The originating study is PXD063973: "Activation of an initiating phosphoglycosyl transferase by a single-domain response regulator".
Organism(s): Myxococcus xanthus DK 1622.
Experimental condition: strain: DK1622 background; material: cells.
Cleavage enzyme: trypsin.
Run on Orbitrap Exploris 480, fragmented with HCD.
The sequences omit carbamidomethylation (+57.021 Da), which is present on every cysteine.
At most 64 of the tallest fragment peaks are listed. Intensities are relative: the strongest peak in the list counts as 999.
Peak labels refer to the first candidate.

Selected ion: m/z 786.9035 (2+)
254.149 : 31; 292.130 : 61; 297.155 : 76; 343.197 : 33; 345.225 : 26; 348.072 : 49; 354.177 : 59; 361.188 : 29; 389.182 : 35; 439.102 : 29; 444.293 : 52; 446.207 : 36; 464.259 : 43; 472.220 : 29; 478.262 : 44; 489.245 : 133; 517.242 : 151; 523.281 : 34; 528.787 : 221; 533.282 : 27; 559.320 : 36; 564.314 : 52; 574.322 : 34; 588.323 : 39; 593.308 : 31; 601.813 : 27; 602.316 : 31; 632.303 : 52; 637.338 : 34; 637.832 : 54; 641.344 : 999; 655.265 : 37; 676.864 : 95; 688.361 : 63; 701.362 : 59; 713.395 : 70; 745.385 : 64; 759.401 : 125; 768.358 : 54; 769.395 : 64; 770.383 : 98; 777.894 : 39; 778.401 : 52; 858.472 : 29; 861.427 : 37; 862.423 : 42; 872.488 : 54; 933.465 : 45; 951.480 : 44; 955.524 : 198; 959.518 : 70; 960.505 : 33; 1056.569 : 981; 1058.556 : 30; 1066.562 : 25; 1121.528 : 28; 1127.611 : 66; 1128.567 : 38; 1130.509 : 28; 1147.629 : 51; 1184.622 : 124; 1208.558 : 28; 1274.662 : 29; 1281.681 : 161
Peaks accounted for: 345.225 -> y3 +VAR | 444.293 -> y4 +V | 559.320 -> y5 +D | 688.361 -> y6 +E | 759.401 -> y7 +A | 872.488 -> y8 +L | 959.518 -> y9 +S | 1056.569 -> y10 +P | 528.787 -> y10 2+ | 1127.611 -> y11 +A | 1184.622 -> y12 +G | 1281.681 -> y13 +P | 641.344 -> y13 2+ | 676.864 -> y14 2+ +A | 292.130 -> b3 +YGA | 389.182 -> b4 +P | 446.207 -> b5 +G | 517.242 -> b6 +A | 361.188 -> a4 | 489.245 -> a6 | 777.894 -> parent-H2O 2+ | 778.401 -> parent-NH3 2+ | 297.155 -> internal APGA
Potential peptides:
1. YGAPGAPSLAEDVVAR | 99%
PTMs: none
Molecular formula: C69H109N19O23
Monoisotopic mass: 1571.7944 Da
Error: -1.2 ppm
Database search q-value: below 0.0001
From protein: Dioxygenase (MXAN_5878, Q1D008)
Probably mixed in: GLATAVSHHGTGLAQPLLDAAEAR (3+, m/z 786.09): 343.197 -> b4 | 632.303 -> y6 | 745.385 -> y7 | 858.472 -> y8 | 955.524 -> y9